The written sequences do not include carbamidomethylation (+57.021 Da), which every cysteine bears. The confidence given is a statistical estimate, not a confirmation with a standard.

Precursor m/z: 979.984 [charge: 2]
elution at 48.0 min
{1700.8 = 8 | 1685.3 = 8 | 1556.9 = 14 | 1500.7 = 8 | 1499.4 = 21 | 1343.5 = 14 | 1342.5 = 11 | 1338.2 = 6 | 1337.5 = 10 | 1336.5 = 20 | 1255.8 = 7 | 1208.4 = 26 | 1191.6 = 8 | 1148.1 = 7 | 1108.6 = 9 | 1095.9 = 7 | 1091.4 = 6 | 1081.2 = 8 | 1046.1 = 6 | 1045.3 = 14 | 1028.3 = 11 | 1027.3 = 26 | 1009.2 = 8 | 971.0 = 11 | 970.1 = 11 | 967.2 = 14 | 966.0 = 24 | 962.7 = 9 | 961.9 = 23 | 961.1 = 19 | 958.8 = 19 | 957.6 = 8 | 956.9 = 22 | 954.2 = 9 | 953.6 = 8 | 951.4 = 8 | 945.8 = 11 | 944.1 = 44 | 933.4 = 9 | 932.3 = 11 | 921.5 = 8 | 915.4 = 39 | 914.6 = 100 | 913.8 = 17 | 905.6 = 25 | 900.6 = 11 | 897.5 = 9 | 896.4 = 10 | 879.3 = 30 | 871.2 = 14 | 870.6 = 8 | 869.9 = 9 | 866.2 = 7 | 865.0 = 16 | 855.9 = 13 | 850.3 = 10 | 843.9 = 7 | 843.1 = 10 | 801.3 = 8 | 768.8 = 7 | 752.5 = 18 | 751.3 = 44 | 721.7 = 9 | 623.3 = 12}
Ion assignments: y6 at 623.3, y7 at 751.3, y12 at 1342.5, b9 at 932.3, b10 at 1045.3, b11 at 1208.4, b12 at 1336.5, b13 at 1499.4, y8-18 at 896.4, y17-18(2+) at 921.5, b8-18 at 801.3, y8 or b17(2+) at 914.6, y9 or b10-18 at 1027.3, p-18(2+) at 971.0, y7 13C at 752.5, b10 13C at 1046.1, b12 13C at 1337.5
Possible peptides:
1) VESSDVSDLLYKYGEAAL	99%
Formula: C87H135N19O32
Share of listed intensity explained: 37%
Backbone bonds with an ion: 6 of 17
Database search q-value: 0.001
From protein: Proteasome subunit beta type-8 (Psmb8, P28063)
Protein positions: 259-276
Residues the ladder does not order: V1-V6, S7-L9, G14-L18

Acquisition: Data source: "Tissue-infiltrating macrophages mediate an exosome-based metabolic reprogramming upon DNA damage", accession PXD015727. Organism(s): Mus musculus. Sample conditions: run type: fraction series; material: bone marrow-derived macrophage conditioned medium; medium: serum-free medium; time: 24 hours culture; extract: SDS-PAGE gel slices, in-gel trypsin digest. The peptides come from proteins digested with trypsin. The instrument used was LTQ Orbitrap. Fragments were measured at unit resolution, so match them within 0.5 m/z.